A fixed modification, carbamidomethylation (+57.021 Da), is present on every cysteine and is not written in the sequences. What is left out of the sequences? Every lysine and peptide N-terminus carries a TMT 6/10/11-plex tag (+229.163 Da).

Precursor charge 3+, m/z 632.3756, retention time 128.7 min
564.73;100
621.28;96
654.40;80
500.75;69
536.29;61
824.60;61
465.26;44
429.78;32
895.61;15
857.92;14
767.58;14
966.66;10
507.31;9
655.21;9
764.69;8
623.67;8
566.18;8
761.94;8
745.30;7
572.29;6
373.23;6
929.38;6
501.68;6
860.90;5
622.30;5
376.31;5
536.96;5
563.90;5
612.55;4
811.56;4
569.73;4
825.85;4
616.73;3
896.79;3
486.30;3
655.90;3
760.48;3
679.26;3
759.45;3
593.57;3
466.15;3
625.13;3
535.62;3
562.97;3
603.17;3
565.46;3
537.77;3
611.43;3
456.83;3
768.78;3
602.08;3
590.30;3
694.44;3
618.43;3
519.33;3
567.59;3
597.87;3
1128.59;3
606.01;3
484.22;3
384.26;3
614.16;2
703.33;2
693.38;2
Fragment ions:
373.23 → y3
486.30 → y4
654.40 → y6
767.58 → y7
824.60 → y8
895.61 → y9
966.66 → y10
519.33 → y11^2
745.30 → b5
429.78 → b6^2
929.38 → b7
465.26 → b7^2
500.75 → b8^2
536.29 → b9^2
1128.59 → b10
564.73 → b10^2
621.28 → b11^2
655.21 → y6 iso1
768.78 → y7 iso1
896.79 → y9 iso1
Likeliest peptide: AMQANLAAAGLPAIVVR
Estimated probability: 0.99
Mods: only the fixed ones
Elemental formula: C81[13C]4H148N23[15N]O22S
Calculated mass: 1894.1025 Da
Precursor error: +1.3 ppm
Protein match: Uncharacterized protein (PAPYR_671, A0ABQ8UVR6)
Position in protein: 310-326
Precursor neutral mass: 1894.105 Da

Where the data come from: organism=Paratrimastix pyriformis. Conditions of this sample: material: cells; tmt channels: differential centrifugation subcellular fractions (LOPIT). Peptides were produced with trypsin as the protease. These are CID spectra acquired on Orbitrap Fusion. Low-resolution MS/MS; allow 0.5 m/z on fragment masses.